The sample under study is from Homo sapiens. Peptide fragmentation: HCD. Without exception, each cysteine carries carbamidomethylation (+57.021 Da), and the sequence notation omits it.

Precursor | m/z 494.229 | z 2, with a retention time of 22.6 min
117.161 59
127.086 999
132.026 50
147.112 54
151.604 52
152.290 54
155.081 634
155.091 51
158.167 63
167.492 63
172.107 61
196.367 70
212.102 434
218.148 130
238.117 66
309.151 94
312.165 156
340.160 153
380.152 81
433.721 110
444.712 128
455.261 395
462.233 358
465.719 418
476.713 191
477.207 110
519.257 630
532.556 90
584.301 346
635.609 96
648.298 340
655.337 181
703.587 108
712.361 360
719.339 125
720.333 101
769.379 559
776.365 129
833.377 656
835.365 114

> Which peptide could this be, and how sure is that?
GPGGAEGPM[+15.9949]AK (near certain, 99%)

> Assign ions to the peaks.
127.09 (a2); 147.11 (y1); 155.08 (b2); 212.10 (b3); 218.15 (y2); 312.17 (a5); 340.16 (b5); 433.72 (y10-CH4SO++); 455.26 (y5-CH4SO); 462.23 (y4); 465.72 (y10++); 519.26 (y5); 584.30 (y6-CH4SO); 648.30 (y6); 655.34 (y7-CH4SO); 712.36 (y8-CH4SO); 719.34 (y7); 769.38 (y9-CH4SO); 776.37 (y8); 833.38 (y9)

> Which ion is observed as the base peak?
m/z 127.086 is labelled a2, which refers to the first 2 residues (GP), charge 1+, minus CO.

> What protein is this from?
Ubiquitin-conjugating enzyme E2 S (UBE2S, Q16763), residues 187 to 197.

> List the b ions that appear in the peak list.
b2, b3 and b5.

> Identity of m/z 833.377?
What appears at m/z 833.377 is y9, namely the last 9 residues (GGAEGPMAK), charge 1+.